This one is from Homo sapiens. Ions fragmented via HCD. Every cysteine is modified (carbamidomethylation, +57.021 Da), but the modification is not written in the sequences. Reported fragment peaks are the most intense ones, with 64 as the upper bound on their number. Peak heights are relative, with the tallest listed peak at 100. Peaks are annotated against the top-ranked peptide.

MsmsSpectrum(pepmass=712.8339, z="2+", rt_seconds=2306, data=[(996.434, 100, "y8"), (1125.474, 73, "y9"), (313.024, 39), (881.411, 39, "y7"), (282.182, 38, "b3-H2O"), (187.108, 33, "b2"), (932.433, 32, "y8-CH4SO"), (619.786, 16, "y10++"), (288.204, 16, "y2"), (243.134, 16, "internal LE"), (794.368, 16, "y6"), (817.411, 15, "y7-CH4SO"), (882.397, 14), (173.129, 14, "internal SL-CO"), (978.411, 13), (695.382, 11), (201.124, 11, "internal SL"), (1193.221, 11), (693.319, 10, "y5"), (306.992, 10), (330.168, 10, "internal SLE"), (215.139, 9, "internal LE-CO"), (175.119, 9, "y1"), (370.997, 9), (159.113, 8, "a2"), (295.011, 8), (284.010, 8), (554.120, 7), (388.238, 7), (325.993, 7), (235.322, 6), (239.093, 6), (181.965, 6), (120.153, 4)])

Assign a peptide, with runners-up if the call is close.
VSLEDSTM[+15.9949]EEIR
Conf.: 0.99

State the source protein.
Uncharacterized protein C19orf44 (C19orf44, Q9H6X5), residues 21 to 32.

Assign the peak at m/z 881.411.
That's y7 at m/z 881.411, in other words the last 7 residues (STMEEIR), charge 1+.